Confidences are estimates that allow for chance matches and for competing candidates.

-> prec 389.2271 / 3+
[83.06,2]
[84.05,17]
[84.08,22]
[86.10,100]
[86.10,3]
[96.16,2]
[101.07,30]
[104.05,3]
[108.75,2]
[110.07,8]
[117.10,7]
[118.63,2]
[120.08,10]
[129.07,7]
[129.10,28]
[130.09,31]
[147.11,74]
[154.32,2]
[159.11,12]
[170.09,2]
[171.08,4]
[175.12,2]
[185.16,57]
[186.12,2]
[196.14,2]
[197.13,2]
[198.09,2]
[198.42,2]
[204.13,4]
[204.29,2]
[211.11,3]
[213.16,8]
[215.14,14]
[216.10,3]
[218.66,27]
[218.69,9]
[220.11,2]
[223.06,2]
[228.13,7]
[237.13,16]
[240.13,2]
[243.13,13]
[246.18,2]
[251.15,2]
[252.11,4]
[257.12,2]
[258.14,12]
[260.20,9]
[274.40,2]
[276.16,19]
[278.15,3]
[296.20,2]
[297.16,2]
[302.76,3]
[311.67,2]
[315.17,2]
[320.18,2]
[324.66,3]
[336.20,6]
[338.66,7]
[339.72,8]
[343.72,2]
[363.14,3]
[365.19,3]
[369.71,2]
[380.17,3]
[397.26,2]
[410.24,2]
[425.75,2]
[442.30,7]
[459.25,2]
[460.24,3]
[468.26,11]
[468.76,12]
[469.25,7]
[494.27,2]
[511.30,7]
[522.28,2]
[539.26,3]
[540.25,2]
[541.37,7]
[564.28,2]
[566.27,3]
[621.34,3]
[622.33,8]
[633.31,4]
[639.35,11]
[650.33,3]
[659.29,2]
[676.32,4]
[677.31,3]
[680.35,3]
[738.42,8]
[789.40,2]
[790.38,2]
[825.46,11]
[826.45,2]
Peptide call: LVQSVQNHIK (prob. 99%)
Modifications: none
Calculated monoisotopic mass: 1164.6615 Da
Explained intensity: 62%
Bonds covered: 8 of 9
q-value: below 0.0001
Protein: Thioredoxin reductase 1, mitochondrial (Trxr1, P91938)
Protein positions: 204-213
Protein's organism: Drosophila melanogaster
Precursor neutral mass: 1164.659 Da
Ions assigned:
Q-NH3 immonium 84.05
K-NH3 immonium 84.08
L/I immonium 86.10
Q immonium 101.07
H immonium 110.07
y1-H2O 129.10
y1-NH3 130.09
y1 147.11
a2 185.16
int(QS-H2O) 198.09
b2 213.16
int(QS) 216.10
int(VQ) 228.13
int(HI) 251.15
int(NH) 252.11
y2 260.20
int(VQS-H2O) 297.16
y5-NH3 2+ 311.67
int(VQS) 315.17
y5 2+ 320.18
int(NHI) 365.19
y6 2+ 369.71
int(QNH) 380.17
y3 397.26
b4-H2O 410.24
y8-H2O 2+ 468.26
y8-NH3 2+ 468.76
y4-NH3 494.27
y4 511.30
y5-NH3 622.33
y5 639.35
y6 738.42
y7 825.46

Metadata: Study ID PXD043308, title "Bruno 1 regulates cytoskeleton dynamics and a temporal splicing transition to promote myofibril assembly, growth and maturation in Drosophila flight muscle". The sample was obtained from Drosophila melanogaster. Protein digestion was performed with trypsin. Instrument = Q Exactive HF; fragmentation = HCD.